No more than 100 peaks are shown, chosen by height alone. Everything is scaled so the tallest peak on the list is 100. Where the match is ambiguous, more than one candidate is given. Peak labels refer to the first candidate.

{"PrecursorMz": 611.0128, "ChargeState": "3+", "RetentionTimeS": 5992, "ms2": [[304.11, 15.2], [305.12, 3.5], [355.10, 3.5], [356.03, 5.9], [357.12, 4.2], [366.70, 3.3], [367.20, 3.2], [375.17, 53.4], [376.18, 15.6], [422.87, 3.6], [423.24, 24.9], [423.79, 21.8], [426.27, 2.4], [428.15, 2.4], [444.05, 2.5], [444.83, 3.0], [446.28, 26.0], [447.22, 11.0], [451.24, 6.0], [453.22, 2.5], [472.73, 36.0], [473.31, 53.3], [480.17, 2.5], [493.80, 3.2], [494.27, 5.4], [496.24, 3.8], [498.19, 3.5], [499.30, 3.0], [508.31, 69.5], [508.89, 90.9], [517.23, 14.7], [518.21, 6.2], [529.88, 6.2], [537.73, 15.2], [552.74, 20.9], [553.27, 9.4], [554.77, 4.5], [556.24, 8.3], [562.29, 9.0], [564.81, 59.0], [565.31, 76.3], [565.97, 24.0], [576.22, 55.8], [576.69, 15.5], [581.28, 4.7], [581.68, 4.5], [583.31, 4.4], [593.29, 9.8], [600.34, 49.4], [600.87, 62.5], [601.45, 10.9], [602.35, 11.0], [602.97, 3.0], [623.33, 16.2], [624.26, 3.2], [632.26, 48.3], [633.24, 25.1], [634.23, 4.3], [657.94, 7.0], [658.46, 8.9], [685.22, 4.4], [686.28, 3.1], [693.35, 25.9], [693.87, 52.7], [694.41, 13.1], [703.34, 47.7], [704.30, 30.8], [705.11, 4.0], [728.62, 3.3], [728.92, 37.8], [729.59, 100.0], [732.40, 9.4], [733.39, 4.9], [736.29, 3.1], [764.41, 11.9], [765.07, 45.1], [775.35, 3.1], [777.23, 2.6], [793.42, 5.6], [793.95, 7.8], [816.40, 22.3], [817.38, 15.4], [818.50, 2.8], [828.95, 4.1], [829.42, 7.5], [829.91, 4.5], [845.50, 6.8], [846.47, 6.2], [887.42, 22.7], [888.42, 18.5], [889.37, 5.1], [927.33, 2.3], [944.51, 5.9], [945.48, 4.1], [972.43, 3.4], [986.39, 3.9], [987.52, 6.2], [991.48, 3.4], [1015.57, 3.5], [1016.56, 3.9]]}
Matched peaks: y2 +ER at 304.11, y3 +A at 375.17, y4 +A at 446.28, y5 +A at 517.23, y6 +D at 632.26, y7 +A at 703.34, y8 +L at 816.40, y9 +A at 887.42, y10²⁺ +V at 493.80, b4 at 732.40, b5 +L at 845.50, b6 +V at 944.51, b7 +A at 1015.57, b7²⁺ at 508.31, b8²⁺ +L at 565.31, b9²⁺ +A at 600.34, b11²⁺ +DA at 693.87, b13²⁺ +AA at 764.41, a3 at 576.22, y5 isotope at 518.21, y6 isotope at 633.24, b4 isotope at 733.39, b6 isotope at 945.48
Assignment: [+304.2071]-AVEQLVALADAAAER
Certainty: high
Theoretical neutral mass: 1830.0172 Da
Precursor mass error: -0.3 ppm
Explained intensity: 38%
Source protein: Glycosyl hydrolase (KY5_7386, A0A291QLP8)
Position in protein: 70-84
Precursor neutral mass: 1830.017 Da

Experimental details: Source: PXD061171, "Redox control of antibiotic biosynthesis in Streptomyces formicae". Species sampled: Streptomyces formicae. Sample details: material: whole-cell biomass; medium: SFM agar; time: 5 days growth. enzyme=trypsin. Spectra were recorded on Orbitrap Eclipse using CID fragmentation. Fragment m/z values are accurate only to about 0.5.